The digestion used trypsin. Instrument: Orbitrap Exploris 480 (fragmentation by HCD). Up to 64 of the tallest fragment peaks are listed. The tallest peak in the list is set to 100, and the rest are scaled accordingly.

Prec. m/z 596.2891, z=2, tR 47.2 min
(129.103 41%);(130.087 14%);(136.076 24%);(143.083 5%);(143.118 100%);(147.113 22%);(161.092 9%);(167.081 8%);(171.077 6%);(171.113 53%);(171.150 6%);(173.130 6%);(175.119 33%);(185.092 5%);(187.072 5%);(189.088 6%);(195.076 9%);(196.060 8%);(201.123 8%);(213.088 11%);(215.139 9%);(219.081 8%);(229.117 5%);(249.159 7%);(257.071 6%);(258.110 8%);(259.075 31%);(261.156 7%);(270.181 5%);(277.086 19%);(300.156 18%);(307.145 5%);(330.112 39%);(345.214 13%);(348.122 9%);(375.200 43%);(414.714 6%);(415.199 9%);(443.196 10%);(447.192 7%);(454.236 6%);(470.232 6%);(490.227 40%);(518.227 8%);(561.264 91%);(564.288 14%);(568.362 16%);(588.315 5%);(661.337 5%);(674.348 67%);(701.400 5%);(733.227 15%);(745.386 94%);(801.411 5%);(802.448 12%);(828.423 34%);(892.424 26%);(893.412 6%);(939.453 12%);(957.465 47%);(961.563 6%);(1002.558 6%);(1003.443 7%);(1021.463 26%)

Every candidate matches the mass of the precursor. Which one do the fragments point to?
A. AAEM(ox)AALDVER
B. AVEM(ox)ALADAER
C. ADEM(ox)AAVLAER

Answer: B
Totals of matched b and y ions: 2 for A, 12 for B and 3 for C.

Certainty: 0.99
Assigned peaks:
mz,ion
143.118,a2
745.386,y7
561.264,y5
674.348,y6
171.113,b2
957.465,y9-CH4SO
375.200,y3
490.227,y4
330.112,EM(ox)A-H2O internal
828.423,y8-CH4SO
175.119,y1
259.075,EM(ox)-H2O internal
892.424,y8
1021.463,y9
277.086,EM(ox) internal
300.156,b3
564.288,precursor-CH4SO++
348.122,EM(ox)A internal
258.110,ADA internal
219.081,M(ox)A internal
201.123,VE-CO internal
518.227,b5
447.192,b4
187.072,AD internal
229.117,VE internal
Looks chimeric with: TSSLTLNNVNK, 2+, precursor 595.82. Ions: y1 147.113, b2 189.088, y2 261.156, y5 588.315, y6 701.400, y7 802.448, y9 1002.558